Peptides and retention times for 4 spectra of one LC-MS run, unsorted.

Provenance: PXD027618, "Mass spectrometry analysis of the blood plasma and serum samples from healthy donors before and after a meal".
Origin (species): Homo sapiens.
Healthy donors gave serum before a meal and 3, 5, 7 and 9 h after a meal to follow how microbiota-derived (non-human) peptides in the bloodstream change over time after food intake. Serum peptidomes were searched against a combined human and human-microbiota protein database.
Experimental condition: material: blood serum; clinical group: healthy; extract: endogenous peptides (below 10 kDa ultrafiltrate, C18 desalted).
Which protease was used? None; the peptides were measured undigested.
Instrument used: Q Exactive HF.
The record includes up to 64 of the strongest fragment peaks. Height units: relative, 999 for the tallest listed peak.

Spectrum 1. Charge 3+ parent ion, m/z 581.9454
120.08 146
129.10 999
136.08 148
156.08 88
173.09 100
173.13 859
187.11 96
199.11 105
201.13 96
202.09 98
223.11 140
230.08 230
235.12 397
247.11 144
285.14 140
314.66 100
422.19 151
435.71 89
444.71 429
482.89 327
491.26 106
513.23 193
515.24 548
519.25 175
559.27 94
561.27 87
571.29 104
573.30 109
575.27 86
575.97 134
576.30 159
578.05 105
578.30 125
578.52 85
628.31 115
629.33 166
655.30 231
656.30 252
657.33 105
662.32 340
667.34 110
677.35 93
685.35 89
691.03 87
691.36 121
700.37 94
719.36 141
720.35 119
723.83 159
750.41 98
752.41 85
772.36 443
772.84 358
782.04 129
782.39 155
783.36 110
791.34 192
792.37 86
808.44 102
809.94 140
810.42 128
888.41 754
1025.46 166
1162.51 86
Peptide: SLPHFHHPETSRPDS
Est. probability: 0.99
Other contenders: none close
Peak identities: 173.13 [a2] | 888.41 [y8] | 515.24 [y13+++] | 772.36 [y13++] | 444.71 [y8++] | 662.32 [y6] | 482.89 [y12+++] | 656.30 [internal PHFHH] | 655.30 [y11++] | 513.23 [y9++] | 791.34 [y7] | 1025.46 [y9] | 723.83 [y12++] | 422.19 [internal HFH] | 120.08 [imm(F)] | 719.36 [b6] | 201.13 [b2] | 435.71 [y8-H2O++] | 1162.51 [y10]
Retention time: 19.3 min

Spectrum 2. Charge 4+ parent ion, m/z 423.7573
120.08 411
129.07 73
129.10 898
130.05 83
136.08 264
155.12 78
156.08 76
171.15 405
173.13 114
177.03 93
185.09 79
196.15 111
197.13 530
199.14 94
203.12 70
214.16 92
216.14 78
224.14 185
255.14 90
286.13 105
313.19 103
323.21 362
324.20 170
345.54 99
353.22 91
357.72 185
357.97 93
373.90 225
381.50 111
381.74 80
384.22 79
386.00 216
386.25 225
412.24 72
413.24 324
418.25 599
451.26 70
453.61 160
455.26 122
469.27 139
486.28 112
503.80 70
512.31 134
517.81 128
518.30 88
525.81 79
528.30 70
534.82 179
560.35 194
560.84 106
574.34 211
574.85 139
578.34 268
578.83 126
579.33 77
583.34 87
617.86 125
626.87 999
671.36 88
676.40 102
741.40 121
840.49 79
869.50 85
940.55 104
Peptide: QLVVPSKAKAEKPPLS
Est. probability: 0.99
Other contenders: none close
Peak identities: 626.87 [y12++] | 418.25 [y12+++] | 323.21 [b3-H2O] | 413.24 [y4] | 578.34 [y11++] | 224.14 [b2-H2O] | 534.82 [y10++] | 324.20 [b3-NH3] | 617.86 [y12-H2O++] | 741.40 [y7] | 940.55 [y9] | 313.19 [internal PSK] | 676.40 [y13++] | 214.16 [a2] | 869.50 [y8] | 384.22 [internal PSKA] | 525.81 [y10-H2O++] | 451.26 [y13+++]
Retention time: 22.4 min

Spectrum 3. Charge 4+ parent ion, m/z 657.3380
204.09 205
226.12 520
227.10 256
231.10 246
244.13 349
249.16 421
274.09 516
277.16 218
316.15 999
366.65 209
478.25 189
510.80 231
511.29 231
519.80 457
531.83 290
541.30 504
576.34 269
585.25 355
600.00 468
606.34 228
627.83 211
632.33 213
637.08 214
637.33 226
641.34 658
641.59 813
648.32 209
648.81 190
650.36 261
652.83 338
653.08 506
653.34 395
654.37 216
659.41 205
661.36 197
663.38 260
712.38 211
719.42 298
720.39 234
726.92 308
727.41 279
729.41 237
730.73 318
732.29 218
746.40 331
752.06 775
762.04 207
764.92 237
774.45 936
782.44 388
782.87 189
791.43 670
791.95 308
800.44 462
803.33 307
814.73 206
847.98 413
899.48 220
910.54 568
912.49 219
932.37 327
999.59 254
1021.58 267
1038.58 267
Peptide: [Acetyl]-SDKPDM[Oxidation]AEIEKFDKSKLKKTET
Est. probability: 0.98
Other contenders: none close
Peak identities: 641.59 [precursor-CH4SO++++ isotope] | 752.06 [y19+++] | 791.43 [y13++] | 641.34 [precursor-CH4SO++++] | 653.08 [precursor-NH3++++] | 847.98 [y14++] | 653.34 [precursor-NH3++++ isotope] | 782.44 [y13-H2O++] | 585.25 [b5] | 652.83 [precursor-H2O++++] | 932.37 [b8] | 726.92 [y12++] | 803.33 [b7] | 719.42 [y6] | 531.83 [y9++] | 227.10 [b4-NH3++] | 231.10 [y2-H2O] | 606.34 [y5] | 732.29 [b6] | 654.37 [y11-NH3++] | 366.65 [b6++] | 478.25 [y4]
Retention time: 23.1 min

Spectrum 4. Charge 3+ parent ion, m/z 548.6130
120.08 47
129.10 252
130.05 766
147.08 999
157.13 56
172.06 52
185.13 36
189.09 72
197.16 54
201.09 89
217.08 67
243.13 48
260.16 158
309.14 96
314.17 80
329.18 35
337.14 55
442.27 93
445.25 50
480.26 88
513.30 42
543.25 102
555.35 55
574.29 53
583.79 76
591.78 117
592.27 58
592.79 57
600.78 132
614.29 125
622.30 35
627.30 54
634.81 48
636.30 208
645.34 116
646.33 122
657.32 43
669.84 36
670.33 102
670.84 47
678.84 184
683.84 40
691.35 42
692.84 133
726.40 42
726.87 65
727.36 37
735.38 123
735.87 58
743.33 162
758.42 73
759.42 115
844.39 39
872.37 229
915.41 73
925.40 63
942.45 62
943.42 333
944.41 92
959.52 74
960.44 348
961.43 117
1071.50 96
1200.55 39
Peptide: ERQEAEEAKEALLQ
Est. probability: 0.98
Other contenders: none close
Peak identities: 147.08 [y1] | 130.05 [y1-NH3] | 943.42 [b8] | 872.37 [b7] | 636.30 [b11++] | 743.33 [b6] | 260.16 [y2] | 692.84 [b12++] | 600.78 [b10++] | 614.29 [b5] | 591.78 [b10-H2O++] | 543.25 [b4] | 1071.50 [b9] | 442.27 [internal KEAL] | 201.09 [internal EA] | 314.17 [internal EAL] | 915.41 [a8] | 925.40 [b8-H2O] | 592.27 [b10-NH3++] | 157.13 [internal AL-CO] | 627.30 [b11-H2O++] | 243.13 [y2-NH3] | 670.84 [y12-H2O++] | 683.84 [b12-H2O++] | 844.39 [a7] | 1200.55 [b10] | 185.13 [internal AL] | 329.18 [internal EAK]
Retention time: 24.2 min